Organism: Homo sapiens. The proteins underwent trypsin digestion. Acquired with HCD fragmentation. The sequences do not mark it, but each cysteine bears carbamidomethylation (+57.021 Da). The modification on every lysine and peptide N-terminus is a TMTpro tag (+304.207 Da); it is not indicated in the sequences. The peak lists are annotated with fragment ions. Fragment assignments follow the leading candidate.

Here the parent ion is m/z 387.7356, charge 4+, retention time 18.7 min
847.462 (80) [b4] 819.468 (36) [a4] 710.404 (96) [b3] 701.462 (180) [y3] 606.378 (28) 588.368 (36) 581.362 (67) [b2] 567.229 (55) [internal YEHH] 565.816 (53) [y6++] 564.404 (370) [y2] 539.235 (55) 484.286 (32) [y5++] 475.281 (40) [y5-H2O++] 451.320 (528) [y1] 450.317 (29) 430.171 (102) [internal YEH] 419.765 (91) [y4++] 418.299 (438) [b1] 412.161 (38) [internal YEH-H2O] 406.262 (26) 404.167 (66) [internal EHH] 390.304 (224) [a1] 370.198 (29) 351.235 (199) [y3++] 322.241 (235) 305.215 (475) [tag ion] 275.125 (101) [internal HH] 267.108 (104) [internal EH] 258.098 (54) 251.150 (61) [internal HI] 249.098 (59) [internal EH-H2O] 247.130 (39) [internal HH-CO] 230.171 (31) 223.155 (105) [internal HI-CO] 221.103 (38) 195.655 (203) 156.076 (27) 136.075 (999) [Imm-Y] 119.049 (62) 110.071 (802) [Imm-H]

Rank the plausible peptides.
IYEHHIK
Estimated confidence: firm
Close rivals: none close

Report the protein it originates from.
Sterile alpha motif domain-containing protein 1 (SAMD1, Q6SPF0), residues 515 to 521.

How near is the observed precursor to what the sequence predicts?
The computed m/z is 387.7352; the error is therefore +1.0 ppm.